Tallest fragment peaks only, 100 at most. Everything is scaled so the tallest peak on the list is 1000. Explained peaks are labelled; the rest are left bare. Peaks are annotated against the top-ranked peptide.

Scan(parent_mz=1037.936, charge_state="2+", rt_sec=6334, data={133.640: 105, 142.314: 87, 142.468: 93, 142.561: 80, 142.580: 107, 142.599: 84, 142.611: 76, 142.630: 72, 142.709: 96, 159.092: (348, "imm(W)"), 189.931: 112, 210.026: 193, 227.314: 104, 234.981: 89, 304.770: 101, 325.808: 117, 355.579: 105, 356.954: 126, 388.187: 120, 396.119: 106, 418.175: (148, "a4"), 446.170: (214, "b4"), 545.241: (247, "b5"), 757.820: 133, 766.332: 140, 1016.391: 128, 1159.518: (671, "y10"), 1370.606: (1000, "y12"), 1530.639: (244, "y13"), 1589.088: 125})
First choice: SGDWVC(cam)PNPSC(cam)GNMNFAR(+6) 60%

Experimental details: Material from Homo sapiens was analysed. The study captures proteins bound to CGG repeat RNA inside cells to find regulators of repeat-associated non-AUG (RAN) translation in FXTAS. HEK293T cells were SILAC-labelled, with light cells expressing a PP7-tagged AUG-nLuc control RNA, medium cells a CGG100 repeat RNA and heavy cells a GGGGCC70 repeat RNA. Tagged RNAs were pulled down via FLAG-tagged PP7 coat protein under basal conditions or after thapsigargin-induced stress, in two independent experiments. The protease used was trypsin. Tandem mass spectra were obtained on Orbitrap Fusion by means of HCD fragmentation.